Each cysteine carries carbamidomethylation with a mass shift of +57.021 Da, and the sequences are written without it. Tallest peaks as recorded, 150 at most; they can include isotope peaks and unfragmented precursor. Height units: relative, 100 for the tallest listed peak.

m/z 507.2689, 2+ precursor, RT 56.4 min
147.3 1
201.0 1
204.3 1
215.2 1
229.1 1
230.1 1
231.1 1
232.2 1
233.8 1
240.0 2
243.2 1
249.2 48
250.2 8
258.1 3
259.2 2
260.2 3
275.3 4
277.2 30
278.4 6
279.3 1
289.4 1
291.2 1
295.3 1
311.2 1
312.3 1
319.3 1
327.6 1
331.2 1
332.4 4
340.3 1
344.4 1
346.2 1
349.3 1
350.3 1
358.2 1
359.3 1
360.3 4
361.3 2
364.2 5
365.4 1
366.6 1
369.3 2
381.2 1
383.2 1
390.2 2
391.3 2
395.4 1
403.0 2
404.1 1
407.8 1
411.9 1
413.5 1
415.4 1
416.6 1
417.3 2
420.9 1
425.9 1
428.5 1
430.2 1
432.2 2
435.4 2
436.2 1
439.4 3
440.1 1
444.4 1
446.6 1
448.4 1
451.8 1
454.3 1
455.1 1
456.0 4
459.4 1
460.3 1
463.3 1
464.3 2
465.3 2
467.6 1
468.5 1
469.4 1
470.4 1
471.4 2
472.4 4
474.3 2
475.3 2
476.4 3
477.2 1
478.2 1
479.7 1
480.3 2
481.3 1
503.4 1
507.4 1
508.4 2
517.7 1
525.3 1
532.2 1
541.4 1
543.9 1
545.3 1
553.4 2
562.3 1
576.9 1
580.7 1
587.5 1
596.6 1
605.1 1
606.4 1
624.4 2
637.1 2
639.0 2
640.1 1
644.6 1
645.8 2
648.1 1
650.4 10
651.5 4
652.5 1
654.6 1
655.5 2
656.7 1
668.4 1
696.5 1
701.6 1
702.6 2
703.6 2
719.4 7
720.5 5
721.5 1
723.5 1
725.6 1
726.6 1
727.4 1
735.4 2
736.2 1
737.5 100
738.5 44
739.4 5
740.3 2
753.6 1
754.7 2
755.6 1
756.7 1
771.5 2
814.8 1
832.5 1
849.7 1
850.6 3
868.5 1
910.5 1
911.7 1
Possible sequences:
- YLSFLDGAK, secure, 99%
Modified residues: none | Calculated monoisotopic mass: 1012.5229 Da | Bonds covered: 5 of 8
Ion assignments:
a2 249.2
b2-17 260.2
y3 275.3
b2 277.2
b3 364.2
b3 iso1 365.4
y4 390.2
y6 650.4
y6 iso1 651.5
y7-18 719.4
y7 737.5
y7 iso1 738.5
b6 739.4
b6 iso1 740.3
y8 850.6

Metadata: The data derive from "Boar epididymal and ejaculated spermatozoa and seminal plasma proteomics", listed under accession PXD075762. The sample was taken from Sus scrofa domesticus. The peptides come from proteins digested with trypsin. Peptides were fragmented with CID and the spectra were recorded on LTQ Orbitrap Velos. Expect fragment mass errors of up to 0.5 m/z.